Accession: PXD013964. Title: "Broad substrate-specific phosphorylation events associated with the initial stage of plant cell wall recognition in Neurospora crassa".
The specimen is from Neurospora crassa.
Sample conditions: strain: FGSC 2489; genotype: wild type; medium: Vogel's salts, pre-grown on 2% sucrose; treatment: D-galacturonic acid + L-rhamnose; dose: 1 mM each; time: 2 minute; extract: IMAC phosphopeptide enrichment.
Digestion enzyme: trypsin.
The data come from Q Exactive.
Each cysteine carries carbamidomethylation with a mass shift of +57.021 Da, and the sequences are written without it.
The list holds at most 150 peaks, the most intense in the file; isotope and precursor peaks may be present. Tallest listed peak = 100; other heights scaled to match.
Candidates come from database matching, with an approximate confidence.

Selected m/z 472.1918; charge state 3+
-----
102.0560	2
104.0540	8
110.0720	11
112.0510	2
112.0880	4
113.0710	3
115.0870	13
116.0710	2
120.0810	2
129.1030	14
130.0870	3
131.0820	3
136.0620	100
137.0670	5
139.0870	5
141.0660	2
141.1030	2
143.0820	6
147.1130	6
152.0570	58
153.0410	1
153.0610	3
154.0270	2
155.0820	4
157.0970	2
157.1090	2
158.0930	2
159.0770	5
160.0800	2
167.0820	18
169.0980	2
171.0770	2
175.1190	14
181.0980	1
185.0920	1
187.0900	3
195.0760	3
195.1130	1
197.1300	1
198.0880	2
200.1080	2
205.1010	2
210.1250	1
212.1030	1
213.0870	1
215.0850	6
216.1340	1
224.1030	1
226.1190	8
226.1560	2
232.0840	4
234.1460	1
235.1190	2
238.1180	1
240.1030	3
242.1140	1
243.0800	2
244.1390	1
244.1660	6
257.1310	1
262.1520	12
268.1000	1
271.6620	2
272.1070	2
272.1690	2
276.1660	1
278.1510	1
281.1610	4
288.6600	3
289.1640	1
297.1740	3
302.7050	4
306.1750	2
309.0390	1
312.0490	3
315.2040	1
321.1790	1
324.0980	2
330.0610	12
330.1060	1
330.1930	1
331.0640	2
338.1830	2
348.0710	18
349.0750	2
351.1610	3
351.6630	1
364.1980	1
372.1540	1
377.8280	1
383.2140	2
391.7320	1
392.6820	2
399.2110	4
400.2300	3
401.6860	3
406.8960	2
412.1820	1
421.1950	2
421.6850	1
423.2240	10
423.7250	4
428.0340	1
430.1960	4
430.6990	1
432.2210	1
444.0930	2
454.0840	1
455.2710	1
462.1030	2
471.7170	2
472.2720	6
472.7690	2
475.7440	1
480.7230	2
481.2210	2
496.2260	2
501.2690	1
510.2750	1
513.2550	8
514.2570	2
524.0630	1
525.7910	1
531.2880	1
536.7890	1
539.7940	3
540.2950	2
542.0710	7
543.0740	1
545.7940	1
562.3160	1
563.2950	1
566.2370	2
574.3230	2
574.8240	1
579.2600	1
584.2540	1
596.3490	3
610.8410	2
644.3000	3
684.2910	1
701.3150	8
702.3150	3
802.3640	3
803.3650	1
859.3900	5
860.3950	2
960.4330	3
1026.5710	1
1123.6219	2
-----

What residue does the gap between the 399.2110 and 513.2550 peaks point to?
Measured gap 114.0440 versus residue mass 114.0429: a match to asparagine (N).

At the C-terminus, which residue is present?
Arginine, written R.

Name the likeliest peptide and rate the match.
AAT(ph)MTGTGMNHSR, high, 99%

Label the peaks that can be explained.
104.0540 -> immonium M, 110.0720 -> immonium H, 112.0880 -> immonium R-NH3, 115.0870 -> a2, 143.0820 -> b2, 157.1090 -> y1-H2O, 158.0930 -> y1-NH3, 175.1190 -> y1, 200.1080 -> y3(2+), 226.1190 -> b3-H3PO4, 244.1390 -> y2-H2O, 257.1310 -> y4(2+), 262.1520 -> y2, 324.0980 -> b3, 351.1610 -> y6(2+), 351.6630 -> y6(2+) 13C, 392.6820 -> y7-H2O(2+), 399.2110 -> y3, 401.6860 -> y7(2+), 421.1950 -> y8-H2O(2+), 421.6850 -> y8-NH3(2+), 430.1960 -> y8(2+), 430.6990 -> y8(2+) 13C, 480.7230 -> y9(2+), 481.2210 -> y9(2+) 13C, 496.2260 -> y4-NH3, 513.2550 -> y4, 514.2570 -> y4 13C, 644.3000 -> y5, 684.2910 -> y6-NH3, 701.3150 -> y6, 702.3150 -> y6 13C, 802.3640 -> y7, 803.3650 -> y7 13C, 859.3900 -> y8, 860.3950 -> y8 13C, 960.4330 -> y9

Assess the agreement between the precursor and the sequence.
Referenced to the computed m/z of 472.1916, the error is +0.4 ppm.